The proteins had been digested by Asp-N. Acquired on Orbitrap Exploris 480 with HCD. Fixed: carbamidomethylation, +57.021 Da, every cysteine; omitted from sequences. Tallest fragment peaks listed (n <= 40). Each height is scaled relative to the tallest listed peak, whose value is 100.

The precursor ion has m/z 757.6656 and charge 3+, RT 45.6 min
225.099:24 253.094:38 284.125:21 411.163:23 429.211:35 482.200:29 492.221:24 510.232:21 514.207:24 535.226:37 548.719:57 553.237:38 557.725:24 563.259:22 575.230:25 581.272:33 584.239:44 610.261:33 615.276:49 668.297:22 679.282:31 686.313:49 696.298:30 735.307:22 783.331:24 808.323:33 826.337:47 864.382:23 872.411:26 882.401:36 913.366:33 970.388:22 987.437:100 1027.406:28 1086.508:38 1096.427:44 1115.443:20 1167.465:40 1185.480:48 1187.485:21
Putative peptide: DHGGSVGSESGGSAVDSVAGEHSVS
Confidence: high
Modified residues: none
Chemical formula: C89H139N29O41
Calculated monoisotopic mass: 2269.9683 Da
Matched intensity: 74%
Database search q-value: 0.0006
Peptide ends: one end was not made by the enzyme
Order taken from the database: D1-H2, G3-V6, S8-E9, S17-V18, G20-E21, H22-S25
Labelled peaks:
- a2, 225.099
- b2, 253.094
- int(GEHS), 411.163
- y4, 429.211
- b12^2, 514.207
- b6-18, 535.226
- b13-18^2, 548.719
- b6, 553.237
- b13^2, 557.725
- b14-18^2, 584.239
- b7, 610.261
- y6, 615.276
- y7-18, 668.297
- b8-18, 679.282
- y7, 686.313
- b9-18, 808.323
- b9, 826.337
- y9, 872.411
- b10, 913.366
- b11, 970.388
- y10, 987.437
- b12, 1027.406
- y11, 1086.508
- b13-18, 1096.427
- b14-18, 1167.465
- b14, 1185.480